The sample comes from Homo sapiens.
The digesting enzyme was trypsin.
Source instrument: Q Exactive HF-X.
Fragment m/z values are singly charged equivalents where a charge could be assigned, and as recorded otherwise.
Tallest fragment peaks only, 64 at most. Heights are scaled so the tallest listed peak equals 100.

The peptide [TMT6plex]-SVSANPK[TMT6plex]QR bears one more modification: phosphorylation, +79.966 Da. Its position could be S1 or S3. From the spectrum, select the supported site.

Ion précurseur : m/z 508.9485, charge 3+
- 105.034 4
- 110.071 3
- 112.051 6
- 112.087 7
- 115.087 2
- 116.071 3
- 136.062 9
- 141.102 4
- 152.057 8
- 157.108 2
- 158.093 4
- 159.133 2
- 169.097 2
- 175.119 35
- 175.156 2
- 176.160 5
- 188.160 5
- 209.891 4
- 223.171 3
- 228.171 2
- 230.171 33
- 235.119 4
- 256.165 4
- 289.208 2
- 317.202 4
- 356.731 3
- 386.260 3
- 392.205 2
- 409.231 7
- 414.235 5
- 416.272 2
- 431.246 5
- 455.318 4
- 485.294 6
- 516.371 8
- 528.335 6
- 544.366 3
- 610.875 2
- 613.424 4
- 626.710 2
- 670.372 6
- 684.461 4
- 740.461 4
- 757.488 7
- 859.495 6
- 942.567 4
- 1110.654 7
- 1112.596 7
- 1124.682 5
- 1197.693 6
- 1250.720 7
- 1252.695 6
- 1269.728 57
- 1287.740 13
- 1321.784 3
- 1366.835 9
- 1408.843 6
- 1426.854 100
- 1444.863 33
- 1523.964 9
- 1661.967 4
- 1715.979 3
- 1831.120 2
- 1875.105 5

Ion(s) b1 at 317.202 and b2 at 416.272: match for S3, no match for S1. The modification is located at S3, i.e. [TMT6plex]-SVS[Phospho]ANPK[TMT6plex]QR.

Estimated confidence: almost certain
Annotated peaks:
m/z 175.119: y1
m/z 757.488: y4
m/z 942.567: y6
m/z 317.202: b1
m/z 416.272: b2
m/z 157.108: y1-H2O
m/z 158.093: y1-NH3
m/z 740.461: y4-NH3
m/z 1110.654: y8-H3PO4
m/z 485.294: b3-H3PO4
m/z 670.372: b5-H3PO4
m/z 1124.682: b7-H3PO4
m/z 289.208: a1
m/z 112.087: immonium R-NH3
m/z 230.171: cleaved tag